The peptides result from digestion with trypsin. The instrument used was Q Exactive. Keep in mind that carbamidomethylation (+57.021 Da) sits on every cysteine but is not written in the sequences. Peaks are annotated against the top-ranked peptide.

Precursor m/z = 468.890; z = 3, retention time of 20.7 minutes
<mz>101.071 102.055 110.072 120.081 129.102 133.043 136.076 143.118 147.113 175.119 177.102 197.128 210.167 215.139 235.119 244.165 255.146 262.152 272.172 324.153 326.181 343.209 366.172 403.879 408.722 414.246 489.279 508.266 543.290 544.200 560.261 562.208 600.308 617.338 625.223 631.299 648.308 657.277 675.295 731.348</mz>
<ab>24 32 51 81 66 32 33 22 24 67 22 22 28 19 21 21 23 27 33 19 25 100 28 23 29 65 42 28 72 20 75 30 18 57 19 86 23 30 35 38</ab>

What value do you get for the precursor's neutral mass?
Using (m/z − 1.00728) × 3, the mass is 1403.648 Da.

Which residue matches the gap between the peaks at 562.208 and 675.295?
The peaks are 113.087 apart, matching leucine or isoleucine (L/I) with residue mass 113.084.

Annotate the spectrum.
ion	m/z
y1	175.119
y3	343.209
y5	560.261
y6	631.299
b4	562.208
b5	675.295
y3-NH3	326.181
b4-H2O	544.200
b5-H2O	657.277
a1	133.043
imm(H)	110.072
imm(Y)	136.076

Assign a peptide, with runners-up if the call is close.
* CYHTLVAGCPAR 0.99

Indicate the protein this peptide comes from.
Kelch repeat-containing protein (TGGT1_321420, A0A125YHQ0), residues 241 to 252.

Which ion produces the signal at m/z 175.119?
The ion observed at m/z 175.119 is y1. It represents the last residue (R), charge 1+.

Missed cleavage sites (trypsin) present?
Zero missed sites.